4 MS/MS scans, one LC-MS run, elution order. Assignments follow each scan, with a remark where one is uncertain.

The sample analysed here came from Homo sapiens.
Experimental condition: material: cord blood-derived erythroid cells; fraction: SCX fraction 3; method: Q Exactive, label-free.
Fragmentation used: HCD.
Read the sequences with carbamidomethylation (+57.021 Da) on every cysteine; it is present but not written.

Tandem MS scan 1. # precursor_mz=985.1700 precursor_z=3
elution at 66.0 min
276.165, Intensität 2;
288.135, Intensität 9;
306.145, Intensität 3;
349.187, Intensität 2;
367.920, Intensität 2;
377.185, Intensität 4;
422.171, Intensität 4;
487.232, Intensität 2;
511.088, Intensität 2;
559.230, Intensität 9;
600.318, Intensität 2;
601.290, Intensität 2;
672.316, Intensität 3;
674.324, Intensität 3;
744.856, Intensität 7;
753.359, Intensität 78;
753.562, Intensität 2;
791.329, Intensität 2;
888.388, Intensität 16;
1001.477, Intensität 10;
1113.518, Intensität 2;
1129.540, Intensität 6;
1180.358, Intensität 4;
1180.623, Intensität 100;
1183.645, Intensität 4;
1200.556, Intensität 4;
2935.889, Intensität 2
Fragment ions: y3 +CDK 422.171, y4 +H 559.230, y5 +L 672.316, y7 +SE 888.388, y8 +L 1001.477, y9 +Q 1129.540, y10 +A 1200.556, y11^2 +F 674.324, y13^2 +GT 753.359, y13-NH3^2 744.856, int GTF-H2O 288.135, int GTF 306.145, int GTFA 377.185
First choice: [Acetyl]-SLGDAIKHLDDLKGTFAQLSELHCDK, 90%

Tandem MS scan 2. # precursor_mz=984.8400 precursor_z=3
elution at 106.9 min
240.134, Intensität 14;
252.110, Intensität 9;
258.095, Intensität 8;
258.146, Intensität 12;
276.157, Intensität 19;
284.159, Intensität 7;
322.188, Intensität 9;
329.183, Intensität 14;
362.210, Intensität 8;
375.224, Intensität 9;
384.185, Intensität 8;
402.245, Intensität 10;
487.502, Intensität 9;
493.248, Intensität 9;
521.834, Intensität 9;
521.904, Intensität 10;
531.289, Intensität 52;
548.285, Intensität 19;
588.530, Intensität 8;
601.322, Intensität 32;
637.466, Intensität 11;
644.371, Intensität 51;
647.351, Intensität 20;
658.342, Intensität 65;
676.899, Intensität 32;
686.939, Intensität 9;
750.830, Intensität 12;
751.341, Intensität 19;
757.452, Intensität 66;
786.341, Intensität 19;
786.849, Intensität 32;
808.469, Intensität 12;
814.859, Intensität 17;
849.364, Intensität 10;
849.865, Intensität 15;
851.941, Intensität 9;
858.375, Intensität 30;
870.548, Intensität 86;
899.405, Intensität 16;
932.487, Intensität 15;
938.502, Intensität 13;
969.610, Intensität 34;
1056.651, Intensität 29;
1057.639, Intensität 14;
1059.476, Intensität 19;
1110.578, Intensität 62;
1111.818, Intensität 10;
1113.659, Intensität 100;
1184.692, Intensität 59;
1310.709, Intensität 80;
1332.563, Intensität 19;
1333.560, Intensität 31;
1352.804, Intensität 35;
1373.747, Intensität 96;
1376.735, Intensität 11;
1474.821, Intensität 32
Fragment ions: y3 +NLR 402.245, y4 +E 531.289, y5 +L 644.371, y6 +L 757.452, y7 +I 870.548, y8 +V 969.610, y9 +S 1056.651, y10 +G 1113.659, y11 +A 1184.692, y13 +PA 1352.804, y13^2 676.899, a2 258.146, int PAA 240.134, int EKA 329.183, int PAAGS 384.185
First choice: [Acetyl]-KDCVGPEVEKACANPAAGSVILLENLR, 55%; KDCVGPEVEK[Acetyl]ACANPAAGSVILLENLR, 30%

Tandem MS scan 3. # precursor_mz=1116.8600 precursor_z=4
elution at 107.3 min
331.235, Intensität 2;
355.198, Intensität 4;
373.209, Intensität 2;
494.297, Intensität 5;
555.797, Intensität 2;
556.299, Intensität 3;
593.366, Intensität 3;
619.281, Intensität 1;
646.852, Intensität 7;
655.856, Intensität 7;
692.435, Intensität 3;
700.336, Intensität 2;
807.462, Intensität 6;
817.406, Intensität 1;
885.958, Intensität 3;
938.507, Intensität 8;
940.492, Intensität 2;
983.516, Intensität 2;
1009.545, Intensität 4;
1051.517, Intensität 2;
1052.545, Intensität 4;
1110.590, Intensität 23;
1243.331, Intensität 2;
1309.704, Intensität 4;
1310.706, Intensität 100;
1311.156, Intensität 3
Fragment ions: y3 +ALK 331.235, y4 +Y 494.297, y5 +V 593.366, y6 +V 692.435, y7 +D 807.462, y8 +M 938.507, y9 +A 1009.545, y10 +T 1110.590, y10^2 555.797, y12 +TV 1310.706, y12^2 655.856, y12-H2O^2 646.852, int TVTA 373.209, y10^2+i 556.299
First choice: ETRGVLKVFLENVIRDAVTYTEHAKRKTVTAMDVVYALK, 60%

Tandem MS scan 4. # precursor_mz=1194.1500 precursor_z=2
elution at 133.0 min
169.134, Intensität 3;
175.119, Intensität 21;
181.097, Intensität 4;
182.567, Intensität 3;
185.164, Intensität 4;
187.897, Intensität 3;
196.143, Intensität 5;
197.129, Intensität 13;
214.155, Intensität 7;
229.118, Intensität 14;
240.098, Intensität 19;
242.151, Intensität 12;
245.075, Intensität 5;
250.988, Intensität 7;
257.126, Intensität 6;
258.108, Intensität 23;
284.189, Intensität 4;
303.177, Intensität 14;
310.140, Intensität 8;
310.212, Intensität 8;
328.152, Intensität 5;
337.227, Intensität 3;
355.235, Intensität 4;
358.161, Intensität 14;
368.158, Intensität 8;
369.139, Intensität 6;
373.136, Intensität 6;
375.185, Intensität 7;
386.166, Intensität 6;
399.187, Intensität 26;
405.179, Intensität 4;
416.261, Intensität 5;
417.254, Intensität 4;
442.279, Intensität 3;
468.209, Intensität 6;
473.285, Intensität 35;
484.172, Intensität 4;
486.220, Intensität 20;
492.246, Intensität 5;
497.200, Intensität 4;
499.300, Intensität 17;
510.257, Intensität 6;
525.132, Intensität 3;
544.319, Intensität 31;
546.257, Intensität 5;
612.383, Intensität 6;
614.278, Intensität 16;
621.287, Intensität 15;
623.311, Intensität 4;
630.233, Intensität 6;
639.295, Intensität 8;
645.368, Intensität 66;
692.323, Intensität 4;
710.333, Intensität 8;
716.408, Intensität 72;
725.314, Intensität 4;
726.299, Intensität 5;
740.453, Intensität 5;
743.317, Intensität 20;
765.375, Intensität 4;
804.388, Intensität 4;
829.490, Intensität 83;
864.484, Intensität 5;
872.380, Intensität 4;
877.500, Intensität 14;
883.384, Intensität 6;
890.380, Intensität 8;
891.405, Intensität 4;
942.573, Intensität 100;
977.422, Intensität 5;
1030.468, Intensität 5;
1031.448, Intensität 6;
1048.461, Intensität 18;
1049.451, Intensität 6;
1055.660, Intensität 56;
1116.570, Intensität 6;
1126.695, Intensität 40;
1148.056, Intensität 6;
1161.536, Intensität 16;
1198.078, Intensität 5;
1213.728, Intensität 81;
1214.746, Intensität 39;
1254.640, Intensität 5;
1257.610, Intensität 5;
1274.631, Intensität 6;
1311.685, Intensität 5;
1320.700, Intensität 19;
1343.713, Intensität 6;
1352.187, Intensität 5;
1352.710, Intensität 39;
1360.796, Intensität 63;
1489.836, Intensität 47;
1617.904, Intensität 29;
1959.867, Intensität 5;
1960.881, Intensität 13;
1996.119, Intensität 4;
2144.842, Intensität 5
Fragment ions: y1 +R 175.119, y2 +Q 303.177, y3 +L 416.261, y4 +G 473.285, y5 +A 544.319, y6 +T 645.368, y7 +A 716.408, y8 +L 829.490, y9 +I 942.573, y10 +I 1055.660, y11 +A 1126.695, y12 +S 1213.728, y13 +F 1360.796, y14 +E 1489.836, y15 +Q 1617.904, y16-H2O^2 864.484, int LQ-CO 214.155, int LD 229.118, int EQ-H2O 240.098, int LQ 242.151, int DE 245.075, int QQ 257.126, int EQ 258.108, int LDE 358.161, int EQQ-H2O 368.158, int DEQ 373.136, int EQQ 386.166, int QEF 405.179, int LDEQ 486.220
First choice: RKLDEQQEFSAIILATAGLQR, 99%